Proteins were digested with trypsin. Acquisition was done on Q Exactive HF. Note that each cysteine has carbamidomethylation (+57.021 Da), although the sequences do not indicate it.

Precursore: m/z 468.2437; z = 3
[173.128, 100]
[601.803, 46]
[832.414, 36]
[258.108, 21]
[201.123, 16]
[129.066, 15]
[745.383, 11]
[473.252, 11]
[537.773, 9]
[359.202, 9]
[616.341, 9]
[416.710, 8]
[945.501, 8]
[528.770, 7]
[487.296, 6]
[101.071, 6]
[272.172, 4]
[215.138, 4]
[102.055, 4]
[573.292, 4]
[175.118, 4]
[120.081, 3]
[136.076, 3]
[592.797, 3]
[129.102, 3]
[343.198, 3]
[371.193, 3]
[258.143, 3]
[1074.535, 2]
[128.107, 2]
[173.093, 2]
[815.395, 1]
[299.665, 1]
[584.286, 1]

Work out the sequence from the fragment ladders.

The precursor at m/z 468.2437, charge 3+, has a neutral mass of 1401.709 Da.

y series | from C-terminus | start H2O + H+ (19.018):
y1 175.118: +156.100 = R
y2 272.172: +97.054 = P
y3 359.202: +87.030 = S
y4 487.296: +128.094 = K
y5 616.341: +129.045 = E
y6 745.383: +129.042 = E
y7 832.414: +87.031 = S
y8 945.501: +113.087 = L/I
y9 1074.535: +129.034 = E
Delta (MH+ - last y): 328.18 = unidentified residues

b ladder, read from the N-terminal end, beginning with a proton (1.007):
b2 201.123: +200.116 = possibly L/I + S, or T + V
b3 258.143: +57.020 = G

Across the two ladders, b 258.143 to the complement of y 1074.535: 71.05 = A

So far the sequence reads <200.116>GAELSEEKSPR, with masses in place of the unread parts. Read L as L or I.

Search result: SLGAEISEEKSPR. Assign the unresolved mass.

The gap of 200.116 is SL, calculated 200.116.
Calculated mass 1401.710 Da; observed 1401.709 Da.

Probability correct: 0.99
Peak annotations: internal GA-CO = 101.07 | Imm-E = 102.06 | internal GA = 129.07 | a2 = 173.13 | y1 = 175.12 | b2 = 201.12 | internal GAE = 258.11 | b3 = 258.14 | y2 = 272.17 | y5-H2O++ = 299.67 | y3 = 359.20 | internal LGAE = 371.19 | y7++ = 416.71 | y8++ = 473.25 | y4 = 487.30 | y9-H2O++ = 528.77 | y9++ = 537.77 | y10++ = 573.29 | y11-H2O++ = 592.80 | y11++ = 601.80 | y5 = 616.34 | y6 = 745.38 | y7-NH3 = 815.40 | y7 = 832.41 | y8 = 945.50 | y9 = 1074.54